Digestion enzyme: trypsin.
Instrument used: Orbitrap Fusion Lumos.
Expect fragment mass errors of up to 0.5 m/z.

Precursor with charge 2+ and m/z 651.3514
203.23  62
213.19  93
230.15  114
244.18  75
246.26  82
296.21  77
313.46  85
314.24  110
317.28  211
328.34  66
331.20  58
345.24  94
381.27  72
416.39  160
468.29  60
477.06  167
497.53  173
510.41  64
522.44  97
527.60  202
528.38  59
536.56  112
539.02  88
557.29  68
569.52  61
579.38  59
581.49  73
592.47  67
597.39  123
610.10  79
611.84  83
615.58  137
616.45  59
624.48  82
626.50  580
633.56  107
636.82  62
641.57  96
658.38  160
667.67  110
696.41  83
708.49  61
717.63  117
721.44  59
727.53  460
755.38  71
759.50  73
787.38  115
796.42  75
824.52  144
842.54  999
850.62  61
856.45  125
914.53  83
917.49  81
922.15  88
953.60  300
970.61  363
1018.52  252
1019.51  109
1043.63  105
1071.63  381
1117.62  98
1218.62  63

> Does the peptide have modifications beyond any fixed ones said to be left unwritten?
No modifications to list.

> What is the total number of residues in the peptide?
12 residues long.

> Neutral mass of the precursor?
It comes to 1300.688 Da, via (m/z − 1.00728) × 2.

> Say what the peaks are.
y2 = 246.26; y3 = 317.28; y4 = 416.39; y6 = 626.50; y7 = 727.53; y8 = 842.54; y9 = 970.61; y10 = 1071.63; y10^2+ = 536.56; y8-18 = 824.52; y9-17 = 953.60; b2-18 = 213.19; b5-18 = 557.29; b6-18 = 658.38; b7-18 = 755.38; a2 = 203.23

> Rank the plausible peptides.
ETTQDTPIVAVK (prob. 0.99)